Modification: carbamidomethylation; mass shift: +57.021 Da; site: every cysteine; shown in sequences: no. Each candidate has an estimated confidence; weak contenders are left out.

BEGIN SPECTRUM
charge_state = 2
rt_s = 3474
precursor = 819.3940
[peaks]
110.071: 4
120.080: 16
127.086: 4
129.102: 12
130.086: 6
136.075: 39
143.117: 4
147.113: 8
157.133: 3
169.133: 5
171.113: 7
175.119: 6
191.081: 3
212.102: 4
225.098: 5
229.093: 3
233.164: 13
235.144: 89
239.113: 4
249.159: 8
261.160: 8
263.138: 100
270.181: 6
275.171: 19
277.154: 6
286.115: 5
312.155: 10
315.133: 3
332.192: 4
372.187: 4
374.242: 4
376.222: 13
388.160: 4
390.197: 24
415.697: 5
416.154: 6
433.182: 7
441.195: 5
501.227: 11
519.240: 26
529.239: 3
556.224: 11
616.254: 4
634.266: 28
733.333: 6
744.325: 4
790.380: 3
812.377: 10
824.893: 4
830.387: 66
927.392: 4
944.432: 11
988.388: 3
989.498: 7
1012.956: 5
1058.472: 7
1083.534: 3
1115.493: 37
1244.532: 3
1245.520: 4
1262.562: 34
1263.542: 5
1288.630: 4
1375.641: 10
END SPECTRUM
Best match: VYIFGNNPVDEN[Deamidated]GAK (prob. 0.99)
Monoisotopic mass: 1636.7733 Da | Precursor error: +0.1 ppm | Matched intensity: 84% | Protein: Mitochondrial import inner membrane translocase subunit TIM50 (TIMM50, Q3ZCQ8) | Position in protein: 83-97 | Protein's organism: Homo sapiens
Peak identities: 120.080 immonium F | 129.102 y1-H2O | 130.086 y1-NH3 | 136.075 immonium Y | 147.113 y1 | 212.102 internal NP | 229.093 internal NN | 233.164 internal IF-CO | 235.144 a2 | 249.159 internal YI-CO | 261.160 internal IF | 263.138 b2 | 275.171 y3 | 277.154 internal YI | 286.115 internal GNN | 312.155 internal PVD | 372.187 y4-H2O | 376.222 b3 | 390.197 y4 | 415.697 y8^2 | 433.182 internal FGNN | 441.195 internal PVDE | 501.227 y5-H2O | 519.240 y5 | 556.224 internal PVDEN[Deamidated] | 616.254 y6-H2O | 634.266 y6 | 733.333 y7 | 790.380 b7-H2O | 812.377 y8-H2O | 830.387 y8 | 944.432 y9 | 1058.472 y10 | 1115.493 y11 | 1262.562 y12 | 1375.641 y13

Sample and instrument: Species: Homo sapiens. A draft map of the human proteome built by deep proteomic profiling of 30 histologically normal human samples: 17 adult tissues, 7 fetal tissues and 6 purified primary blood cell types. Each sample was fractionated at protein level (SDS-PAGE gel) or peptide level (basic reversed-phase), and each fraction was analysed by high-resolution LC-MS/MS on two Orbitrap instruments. Sample details: clinical group: histologically normal; time: adult; material: B cells; extract: basic reversed-phase peptide fractionation; method: basic reversed-phase fractionation, LTQ Orbitrap Elite; fraction: 15. How were the ions fragmented? By HCD.